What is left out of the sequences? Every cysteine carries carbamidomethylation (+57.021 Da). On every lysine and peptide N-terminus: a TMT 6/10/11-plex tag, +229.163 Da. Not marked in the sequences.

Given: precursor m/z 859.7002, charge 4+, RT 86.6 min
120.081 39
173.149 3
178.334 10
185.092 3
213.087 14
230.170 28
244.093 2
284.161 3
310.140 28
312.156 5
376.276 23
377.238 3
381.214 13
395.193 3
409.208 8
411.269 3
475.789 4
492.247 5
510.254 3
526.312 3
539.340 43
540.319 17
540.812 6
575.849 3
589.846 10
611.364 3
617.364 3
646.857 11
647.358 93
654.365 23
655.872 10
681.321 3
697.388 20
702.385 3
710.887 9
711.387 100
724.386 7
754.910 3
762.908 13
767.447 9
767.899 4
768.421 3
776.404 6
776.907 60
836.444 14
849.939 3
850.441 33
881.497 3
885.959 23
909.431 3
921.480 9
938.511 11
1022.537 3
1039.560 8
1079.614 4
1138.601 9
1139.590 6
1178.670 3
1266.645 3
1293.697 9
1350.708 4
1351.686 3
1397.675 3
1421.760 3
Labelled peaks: {"376.276": "y1 +K", "539.340": "y2 +Y", "654.365": "y3 +D", "767.447": "y4 +L", "881.497": "y5 +N", "938.511": "y6 +G", "1039.560": "y7 +T", "1350.708": "y10 +PDV", "724.386": "y11^2+ +P", "377.238": "b1 +F", "411.269": "b3^2+ +SK", "475.789": "b4^2+ +E", "1079.614": "b5 +E", "589.846": "b6^2+ +V", "1293.697": "b7 +D", "647.358": "b7^2+", "1421.760": "b8 +Q", "711.387": "b8^2+", "776.907": "b9^2+ +M", "850.441": "b10^2+ +F", "885.959": "b11^2+ +A", "921.480": "b12^2+ +A", "1022.537": "y7-NH3", "702.385": "b8-H2O^2+", "767.899": "b9-H2O^2+", "185.092": "int(PD-CO)", "213.087": "int(PD)", "244.093": "int(DQ)", "310.140": "int(PPD)", "312.156": "int(PDV)", "409.208": "int(PPDV)", "510.254": "int(PPDVT)", "120.081": "immonium F", "230.170": "intact tag"}
Likeliest peptide: FSKEEVDQMFAAFPPDVTGNLDYK 99%
PTMs: only the fixed ones; Formula: C149[13C]12H242N31[15N]3O46S; Calculated mass: 3434.7677 Da; Protein's organism: Homo sapiens; Neutral mass: 3434.772 Da; Residues whose order the peaks leave open: S2-K3, P15-V17

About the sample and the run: The material is from Homo sapiens. Recorded for this sample: material: lower extremity artery. Cleaved with trypsin. These are HCD spectra acquired on TripleTOF 5600.